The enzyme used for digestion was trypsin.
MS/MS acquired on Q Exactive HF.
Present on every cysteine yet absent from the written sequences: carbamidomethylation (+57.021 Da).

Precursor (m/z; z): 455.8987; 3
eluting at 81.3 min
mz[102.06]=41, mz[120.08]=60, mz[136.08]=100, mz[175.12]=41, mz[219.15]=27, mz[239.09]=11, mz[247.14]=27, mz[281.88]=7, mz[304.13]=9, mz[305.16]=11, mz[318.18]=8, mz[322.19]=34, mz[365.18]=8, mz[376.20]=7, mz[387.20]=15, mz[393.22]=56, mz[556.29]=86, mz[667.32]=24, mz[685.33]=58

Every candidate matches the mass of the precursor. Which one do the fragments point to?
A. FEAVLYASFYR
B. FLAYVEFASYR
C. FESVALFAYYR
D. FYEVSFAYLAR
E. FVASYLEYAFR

Candidate E.

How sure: 0.99
Peak assignments: 102.06 (imm(E)) | 120.08 (imm(F)) | 136.08 (imm(Y)) | 175.12 (y1) | 219.15 (a2) | 247.14 (b2) | 305.16 (y2-NH3) | 318.18 (b3) | 322.19 (y2) | 376.20 (y3-NH3) | 387.20 (b4-H2O) | 393.22 (y3) | 556.29 (y4) | 667.32 (y5-H2O) | 685.33 (y5)